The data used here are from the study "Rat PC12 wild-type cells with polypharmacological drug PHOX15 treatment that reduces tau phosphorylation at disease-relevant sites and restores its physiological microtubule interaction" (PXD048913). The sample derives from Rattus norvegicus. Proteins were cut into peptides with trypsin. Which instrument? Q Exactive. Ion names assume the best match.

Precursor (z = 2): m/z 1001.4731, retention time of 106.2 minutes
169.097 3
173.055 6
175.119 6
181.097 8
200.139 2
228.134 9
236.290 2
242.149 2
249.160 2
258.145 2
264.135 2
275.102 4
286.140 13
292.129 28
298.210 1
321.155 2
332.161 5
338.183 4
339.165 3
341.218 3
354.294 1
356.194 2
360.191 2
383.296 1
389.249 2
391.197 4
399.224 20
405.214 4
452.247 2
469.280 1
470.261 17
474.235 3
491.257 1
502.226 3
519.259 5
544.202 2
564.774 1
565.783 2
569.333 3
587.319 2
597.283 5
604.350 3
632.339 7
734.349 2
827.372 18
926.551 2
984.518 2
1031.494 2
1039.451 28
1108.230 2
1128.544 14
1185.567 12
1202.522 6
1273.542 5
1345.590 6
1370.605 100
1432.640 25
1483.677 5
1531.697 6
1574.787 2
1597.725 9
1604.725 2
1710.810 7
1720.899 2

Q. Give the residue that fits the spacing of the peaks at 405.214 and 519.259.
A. That is a gap of 114.045, so it matches asparagine (N) (residue mass 114.043).

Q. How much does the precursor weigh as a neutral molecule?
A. 2000.932 Da, where the mass equals 2 times (m/z − 1.00728).

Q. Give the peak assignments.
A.
175.119 y1
338.183 y2
597.283 y4
827.372 y6
1039.451 y8
1202.522 y9
1273.542 y10
1370.605 y11
1483.677 y12
1597.725 y13
1710.810 y14
292.129 b2
405.214 b3
519.259 b4
632.339 b5
321.155 y2-NH3
275.102 b2-NH3
502.226 b4-NH3
264.135 a2
604.350 a5
169.097 internal-PA
200.139 internal-LN-CO
228.134 internal-LN
242.149 internal-QL
332.161 internal-PAY
341.218 internal-LNL
356.194 internal-QLN
469.280 internal-QLNL

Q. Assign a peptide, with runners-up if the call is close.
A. YQLNLPAYPDTEC[+57.0215]VYR, probability 99%